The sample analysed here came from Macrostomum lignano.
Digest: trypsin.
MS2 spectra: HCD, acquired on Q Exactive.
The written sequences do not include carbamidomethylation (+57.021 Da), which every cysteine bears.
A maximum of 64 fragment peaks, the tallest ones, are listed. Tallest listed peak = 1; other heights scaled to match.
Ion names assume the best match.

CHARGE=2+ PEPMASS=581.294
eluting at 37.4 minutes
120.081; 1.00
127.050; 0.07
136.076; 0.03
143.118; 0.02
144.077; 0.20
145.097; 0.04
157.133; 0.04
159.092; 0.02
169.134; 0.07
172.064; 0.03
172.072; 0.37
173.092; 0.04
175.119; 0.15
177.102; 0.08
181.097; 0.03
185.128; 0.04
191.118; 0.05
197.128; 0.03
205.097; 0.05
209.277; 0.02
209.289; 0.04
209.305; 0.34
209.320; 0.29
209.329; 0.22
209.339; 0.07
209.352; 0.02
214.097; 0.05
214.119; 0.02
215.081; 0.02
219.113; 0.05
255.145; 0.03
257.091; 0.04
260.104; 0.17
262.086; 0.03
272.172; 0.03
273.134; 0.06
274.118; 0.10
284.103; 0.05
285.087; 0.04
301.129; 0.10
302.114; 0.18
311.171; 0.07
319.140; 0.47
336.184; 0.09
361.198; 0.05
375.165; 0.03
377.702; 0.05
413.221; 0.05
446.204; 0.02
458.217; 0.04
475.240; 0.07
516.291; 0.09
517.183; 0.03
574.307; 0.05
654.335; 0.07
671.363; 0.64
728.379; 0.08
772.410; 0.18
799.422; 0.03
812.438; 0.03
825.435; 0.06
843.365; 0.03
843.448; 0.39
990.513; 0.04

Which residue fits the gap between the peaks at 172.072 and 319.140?
Peak-to-peak difference 147.068; matches phenylalanine (F), residue mass 147.068.

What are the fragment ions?
175.119	y1
361.198	y2
475.240	y3
574.307	y4
671.363	y5
336.184	y5^2+
772.410	y6
843.448	y7
990.513	y8
172.072	b2
319.140	b3
458.217	y3-NH3
654.335	y5-NH3
377.702	y6-H2O^2+
825.435	y7-H2O
413.221	y7-H2O^2+
301.129	b3-H2O
302.114	b3-NH3
144.077	a2
145.097	internal AT-CO
169.134	internal PV-CO
173.092	internal AT
177.102	internal GF-CO
191.118	internal FA-CO
197.128	internal PV
205.097	internal GF
214.119	internal VN
219.113	internal FA
311.171	internal PVN
120.081	immonium F
159.092	immonium W

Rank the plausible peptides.
NGFATPVNWR (confidence 0.99)

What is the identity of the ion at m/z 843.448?
The peak at m/z 843.448 is the ion y7, which here means the last 7 residues (ATPVNWR), charge 1+.

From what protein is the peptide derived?
Uncharacterized protein (BOX15_Mlig004483g1, A0A267ELJ2), residues 171 to 180.

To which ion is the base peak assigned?
At m/z 120.081 the ion is immonium F, which denotes the immonium ion of phenylalanine.

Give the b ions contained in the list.
b2 and b3.